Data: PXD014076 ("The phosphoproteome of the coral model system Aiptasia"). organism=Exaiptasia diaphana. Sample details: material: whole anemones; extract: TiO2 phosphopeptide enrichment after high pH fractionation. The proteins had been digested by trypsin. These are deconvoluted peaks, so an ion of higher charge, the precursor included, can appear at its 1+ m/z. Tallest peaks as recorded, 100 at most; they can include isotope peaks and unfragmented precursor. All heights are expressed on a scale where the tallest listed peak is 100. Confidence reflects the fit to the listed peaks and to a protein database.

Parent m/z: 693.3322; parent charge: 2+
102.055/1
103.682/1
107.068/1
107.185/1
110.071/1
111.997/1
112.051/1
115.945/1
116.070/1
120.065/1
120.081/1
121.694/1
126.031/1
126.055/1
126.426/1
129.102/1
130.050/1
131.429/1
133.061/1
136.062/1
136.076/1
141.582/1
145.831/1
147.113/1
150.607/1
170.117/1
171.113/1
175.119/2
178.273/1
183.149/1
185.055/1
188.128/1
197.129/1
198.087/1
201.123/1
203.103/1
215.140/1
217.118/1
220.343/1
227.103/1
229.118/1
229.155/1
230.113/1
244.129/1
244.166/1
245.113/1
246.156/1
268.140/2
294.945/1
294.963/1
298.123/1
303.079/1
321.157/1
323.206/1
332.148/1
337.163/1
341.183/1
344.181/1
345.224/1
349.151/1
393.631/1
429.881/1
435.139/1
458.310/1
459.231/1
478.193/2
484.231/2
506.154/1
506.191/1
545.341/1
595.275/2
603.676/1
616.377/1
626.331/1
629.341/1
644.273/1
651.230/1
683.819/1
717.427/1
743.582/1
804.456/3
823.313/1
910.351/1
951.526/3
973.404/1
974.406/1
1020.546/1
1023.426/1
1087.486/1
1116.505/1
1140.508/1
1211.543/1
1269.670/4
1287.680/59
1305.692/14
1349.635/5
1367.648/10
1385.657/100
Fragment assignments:
y1: 175.119
y2: 246.156
y3: 345.224
y4: 458.310
y5: 545.341
y6: 616.377
y7: 717.427
y8: 804.456
y9: 951.526
b2: 268.140
b3: 435.139
b10: 1140.508
b11: 1211.543
y10-H3PO4: 1020.546
b3-H3PO4: 337.163
b4-H3PO4: 484.231
b5-H2O: 651.230
b7-H2O: 823.313
b8-H2O: 910.351
b9-H2O: 1023.426
parent: 1385.657
imm(F): 120.081
Hits: {"(-17.03)-QRS(+79.97)FSTASIVAR": "90%"}
Modified residues: cyclisation to pyroglutamate on the N-terminus and phosphorylation on S3
Molecular formula: C56H93N18O21P
Theoretical neutral mass: 1384.6500 Da
Intensity explained: 50%
Source protein: Uncharacterized protein (A0A913XV18)
Residues: 37-48
Measured neutral mass: 1384.650 Da
Residues the ladder does not order: Q1-R2